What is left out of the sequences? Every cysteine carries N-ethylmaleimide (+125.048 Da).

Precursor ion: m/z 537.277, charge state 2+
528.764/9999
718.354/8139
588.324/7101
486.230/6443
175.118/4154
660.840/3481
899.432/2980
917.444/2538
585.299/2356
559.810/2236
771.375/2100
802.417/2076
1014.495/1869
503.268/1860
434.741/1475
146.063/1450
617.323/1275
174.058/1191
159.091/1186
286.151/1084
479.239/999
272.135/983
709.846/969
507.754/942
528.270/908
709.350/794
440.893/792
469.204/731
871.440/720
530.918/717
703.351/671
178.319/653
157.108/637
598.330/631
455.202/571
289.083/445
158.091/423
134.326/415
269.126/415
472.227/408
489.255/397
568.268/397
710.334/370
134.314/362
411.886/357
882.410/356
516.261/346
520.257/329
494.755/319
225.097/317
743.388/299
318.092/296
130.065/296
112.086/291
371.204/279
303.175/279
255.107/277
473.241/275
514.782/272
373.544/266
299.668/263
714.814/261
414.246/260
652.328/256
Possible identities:
- RDVDVWQR: near certain
Theoretical neutral mass: 1072.5414 Da
Explained intensity: 58%
Cleavages seen: 7 of 7
Neutral mass: 1072.539 Da
Residues whose order the peaks leave open: none
Matched peaks:
528.764/9999 (p-NH3++)
718.354/8139 (?)
588.324/7101 (y4)
486.230/6443 (b4)
175.118/4154 (y1)
660.840/3481 (?)
899.432/2980 (b7)
917.444/2538 (y7)
585.299/2356 (b5)
559.810/2236 (?)
771.375/2100 (b6)
802.417/2076 (y6)
1014.495/1869 (?)
503.268/1860 (?)
434.741/1475 (?)
146.063/1450 (?)
617.323/1275 (?)
174.058/1191 (?)
159.091/1186 (W immonium)
286.151/1084 (y2-NH3)
479.239/999 (?)
272.135/983 (b2)
709.846/969 (?)
507.754/942 (?)
528.270/908 (p-H2O++)
709.350/794 (?)
440.893/792 (?)
469.204/731 (b4-NH3)
871.440/720 (a7)
530.918/717 (?)
703.351/671 (y5)
178.319/653 (?)
157.108/637 (y1-H2O)
598.330/631 (?)
455.202/571 (?)
289.083/445 (?)
158.091/423 (y1-NH3)
134.326/415 (?)
269.126/415 (?)
472.227/408 (y3-NH3)
489.255/397 (y3)
568.268/397 (b5-NH3)
710.334/370 (?)
134.314/362 (?)
411.886/357 (?)
882.410/356 (b7-NH3)
516.261/346 (?)
520.257/329 (?)
494.755/319 (?)
225.097/317 (?)
743.388/299 (?)
318.092/296 (?)
130.065/296 (?)
112.086/291 (R-NH3 immonium)
371.204/279 (b3)
303.175/279 (y2)
255.107/277 (b2-NH3)
473.241/275 (?)
514.782/272 (?)
373.544/266 (?)
299.668/263 (?)
714.814/261 (?)
414.246/260 (?)
652.328/256 (?)

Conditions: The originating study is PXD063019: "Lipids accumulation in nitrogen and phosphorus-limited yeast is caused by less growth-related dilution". The study covers Yarrowia lipolytica and Rhodotorula toruloides. Experimental condition: strain: IFO0880; material: cells; method: label-free data-dependent acquisition, Orbitrap Fusion Lumos. Cleavage enzyme: trypsin. Precursors were fragmented using HCD.